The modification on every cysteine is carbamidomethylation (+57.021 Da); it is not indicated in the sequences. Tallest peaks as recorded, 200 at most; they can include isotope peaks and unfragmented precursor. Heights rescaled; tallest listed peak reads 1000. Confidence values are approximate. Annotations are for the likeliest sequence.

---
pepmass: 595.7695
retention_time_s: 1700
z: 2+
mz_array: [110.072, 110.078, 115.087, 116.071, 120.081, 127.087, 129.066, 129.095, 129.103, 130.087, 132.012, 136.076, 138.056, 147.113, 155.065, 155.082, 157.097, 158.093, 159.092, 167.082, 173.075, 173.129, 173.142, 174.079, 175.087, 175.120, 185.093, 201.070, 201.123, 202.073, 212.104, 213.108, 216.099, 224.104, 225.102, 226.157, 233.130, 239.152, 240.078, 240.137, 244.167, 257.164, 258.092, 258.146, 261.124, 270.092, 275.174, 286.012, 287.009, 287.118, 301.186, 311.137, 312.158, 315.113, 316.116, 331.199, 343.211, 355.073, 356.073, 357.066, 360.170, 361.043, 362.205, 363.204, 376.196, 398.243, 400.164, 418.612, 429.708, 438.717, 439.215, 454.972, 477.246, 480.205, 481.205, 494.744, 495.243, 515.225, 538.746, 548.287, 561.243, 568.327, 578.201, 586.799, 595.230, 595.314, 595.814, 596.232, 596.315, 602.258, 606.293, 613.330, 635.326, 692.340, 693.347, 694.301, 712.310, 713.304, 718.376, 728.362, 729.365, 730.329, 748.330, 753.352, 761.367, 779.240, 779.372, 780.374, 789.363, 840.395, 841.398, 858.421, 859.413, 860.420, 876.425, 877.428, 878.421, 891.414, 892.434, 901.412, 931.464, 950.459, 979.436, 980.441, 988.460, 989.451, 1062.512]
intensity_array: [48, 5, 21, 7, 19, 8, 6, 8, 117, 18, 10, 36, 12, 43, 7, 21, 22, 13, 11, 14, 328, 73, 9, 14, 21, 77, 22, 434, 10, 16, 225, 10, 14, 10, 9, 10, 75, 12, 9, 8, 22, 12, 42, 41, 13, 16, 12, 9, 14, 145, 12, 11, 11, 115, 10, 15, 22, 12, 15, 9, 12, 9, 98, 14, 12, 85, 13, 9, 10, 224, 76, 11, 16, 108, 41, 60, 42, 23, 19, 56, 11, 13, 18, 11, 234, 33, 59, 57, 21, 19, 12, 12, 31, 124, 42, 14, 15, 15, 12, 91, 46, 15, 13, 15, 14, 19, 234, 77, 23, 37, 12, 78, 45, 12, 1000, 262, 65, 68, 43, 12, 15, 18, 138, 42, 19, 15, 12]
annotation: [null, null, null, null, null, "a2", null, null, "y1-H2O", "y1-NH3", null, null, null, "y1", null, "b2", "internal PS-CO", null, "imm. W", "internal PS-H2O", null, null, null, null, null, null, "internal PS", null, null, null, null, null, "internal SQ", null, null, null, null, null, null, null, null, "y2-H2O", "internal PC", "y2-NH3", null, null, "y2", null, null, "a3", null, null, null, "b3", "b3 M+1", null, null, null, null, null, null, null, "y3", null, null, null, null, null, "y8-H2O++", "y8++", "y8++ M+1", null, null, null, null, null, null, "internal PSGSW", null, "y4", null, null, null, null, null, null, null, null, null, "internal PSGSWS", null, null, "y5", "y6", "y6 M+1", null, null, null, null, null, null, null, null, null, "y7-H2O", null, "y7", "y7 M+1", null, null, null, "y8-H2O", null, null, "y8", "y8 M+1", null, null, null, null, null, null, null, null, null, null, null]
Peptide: GPCPSGSWSQK
Confidence: confident
Chemical formula: C50H75N15O17S
Intensity explained: 47%
Backbone bonds with an ion: 9 of 10
From protein: Melanocyte protein PMEL (PMEL, P40967)
Residues: 136-146
Protein's organism: Homo sapiens
Neutral mass: 1189.524 Da

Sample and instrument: Species sampled: Homo sapiens. Fragmentation used: HCD.